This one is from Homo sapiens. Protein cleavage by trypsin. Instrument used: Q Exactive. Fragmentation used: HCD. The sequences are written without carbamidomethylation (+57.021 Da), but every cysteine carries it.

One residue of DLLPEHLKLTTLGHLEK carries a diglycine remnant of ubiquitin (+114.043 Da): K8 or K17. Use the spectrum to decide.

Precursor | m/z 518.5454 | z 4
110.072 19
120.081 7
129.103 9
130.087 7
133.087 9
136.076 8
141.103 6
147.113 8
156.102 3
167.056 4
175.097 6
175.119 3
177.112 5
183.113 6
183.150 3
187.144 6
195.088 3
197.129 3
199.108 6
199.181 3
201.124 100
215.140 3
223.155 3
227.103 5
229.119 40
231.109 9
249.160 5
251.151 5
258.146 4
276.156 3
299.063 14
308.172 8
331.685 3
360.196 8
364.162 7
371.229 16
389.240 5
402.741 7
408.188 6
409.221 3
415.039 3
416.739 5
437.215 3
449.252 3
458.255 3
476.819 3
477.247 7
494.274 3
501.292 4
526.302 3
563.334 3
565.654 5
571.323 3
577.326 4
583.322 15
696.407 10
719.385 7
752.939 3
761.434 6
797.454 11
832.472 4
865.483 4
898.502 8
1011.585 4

Site: K8. Peptide: DLLPEHLK[GG]LTTLGHLEK. The observation of y5+ at 583.322, y6+ at 696.407 and y7+ at 797.454 is consistent with K8 and inconsistent with K17.

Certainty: 99%
Peak identities: imm. H at 110.072, y1-H2O+ at 129.103, y1-NH3+ at 130.087, y1+ at 147.113, LT-CO internal at 187.144, GH internal at 195.088, LT-H2O internal at 197.129, PE-CO internal at 199.108, a2+ at 201.124, LT internal at 215.140, HL-CO internal at 223.155, PE internal at 227.103, b2+ at 229.119, HL internal at 251.151, y2-H2O+ at 258.146, y2+ at 276.156, LGH internal at 308.172, PEH internal at 364.162, y3-H2O+ at 371.229, y3+ at 389.240, TLGH internal at 409.221, GHLE internal at 437.215, LPEH internal at 477.247, y4+ at 526.302, y14+++ at 577.326, y5+ at 583.322, y6+ at 696.407, PEHLK[GG] internal at 719.385, y7+ at 797.454, PEHLK[GG]L internal at 832.472, y14++ at 865.483, y8+ at 898.502, y9+ at 1011.585